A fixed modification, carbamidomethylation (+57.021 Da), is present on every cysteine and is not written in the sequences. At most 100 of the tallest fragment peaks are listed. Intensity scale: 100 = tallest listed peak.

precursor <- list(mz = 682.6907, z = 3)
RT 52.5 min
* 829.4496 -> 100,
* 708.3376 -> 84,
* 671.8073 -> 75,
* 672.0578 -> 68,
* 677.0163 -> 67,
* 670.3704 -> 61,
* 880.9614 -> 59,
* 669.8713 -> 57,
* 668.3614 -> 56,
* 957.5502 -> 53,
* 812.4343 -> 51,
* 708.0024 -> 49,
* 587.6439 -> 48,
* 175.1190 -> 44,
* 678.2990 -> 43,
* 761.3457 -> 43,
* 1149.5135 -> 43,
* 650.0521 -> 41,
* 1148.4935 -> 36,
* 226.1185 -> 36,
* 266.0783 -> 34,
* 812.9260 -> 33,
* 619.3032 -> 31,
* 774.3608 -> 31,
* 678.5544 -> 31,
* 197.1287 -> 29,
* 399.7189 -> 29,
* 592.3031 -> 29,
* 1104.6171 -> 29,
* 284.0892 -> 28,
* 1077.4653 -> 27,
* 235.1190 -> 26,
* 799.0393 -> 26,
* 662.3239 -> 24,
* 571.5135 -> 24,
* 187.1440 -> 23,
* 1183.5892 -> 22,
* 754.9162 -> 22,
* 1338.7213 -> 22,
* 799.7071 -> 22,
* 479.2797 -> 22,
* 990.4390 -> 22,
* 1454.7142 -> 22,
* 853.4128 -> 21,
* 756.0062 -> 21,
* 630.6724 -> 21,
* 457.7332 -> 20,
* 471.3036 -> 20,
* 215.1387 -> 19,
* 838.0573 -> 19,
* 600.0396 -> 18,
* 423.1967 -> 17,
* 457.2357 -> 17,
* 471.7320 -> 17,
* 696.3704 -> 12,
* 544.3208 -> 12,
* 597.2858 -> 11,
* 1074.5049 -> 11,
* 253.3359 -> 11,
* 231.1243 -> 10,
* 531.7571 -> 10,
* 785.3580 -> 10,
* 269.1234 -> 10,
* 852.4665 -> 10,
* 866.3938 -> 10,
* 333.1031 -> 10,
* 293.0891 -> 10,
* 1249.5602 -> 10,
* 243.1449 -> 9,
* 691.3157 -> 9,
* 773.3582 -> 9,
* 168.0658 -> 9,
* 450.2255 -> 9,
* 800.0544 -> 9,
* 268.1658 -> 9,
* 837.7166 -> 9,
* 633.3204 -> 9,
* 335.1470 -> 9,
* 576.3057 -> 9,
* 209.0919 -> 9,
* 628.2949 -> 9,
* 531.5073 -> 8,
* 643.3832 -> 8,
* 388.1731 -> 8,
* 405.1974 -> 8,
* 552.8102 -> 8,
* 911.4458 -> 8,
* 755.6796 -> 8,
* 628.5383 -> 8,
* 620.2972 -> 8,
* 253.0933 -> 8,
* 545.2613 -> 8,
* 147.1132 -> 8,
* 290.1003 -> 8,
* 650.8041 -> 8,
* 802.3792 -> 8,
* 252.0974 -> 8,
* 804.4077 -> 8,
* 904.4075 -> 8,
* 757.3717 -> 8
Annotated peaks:
175.12  y1
268.17  int(AVP)
269.12  b2-NH3
405.20  b3-H2O
423.20  int(HDAV)
471.73  b8(2+)
479.28  y9(2+)
544.32  y5
545.26  b9(2+)
552.81  y10(2+)
587.64  y16(3+)
643.38  y6
669.87  y12(2+)
670.37  y12(2+) isotope
677.02  parent-NH3(3+)
691.32  b6-NH3
708.34  b6
754.92  y14(2+)
812.43  y15(2+)
829.45  y8
880.96  y16(2+)
957.55  y9
1104.62  y10
1338.72  y12
Top candidate: (carb)-NKHDAVPHFKGEVGQLAR 40%; alternatively NK(carb)HDAVPHFKGEVGQLAR 15%; alternatively none of these 45%
The doubt is over which residue is modified.
Measured neutral mass: 2045.050 Da

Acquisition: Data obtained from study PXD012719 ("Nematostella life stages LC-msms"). The sample analysed here came from Nematostella vectensis. Digestion of the proteins employed trypsin. How were the spectra acquired? On Q Exactive, using HCD.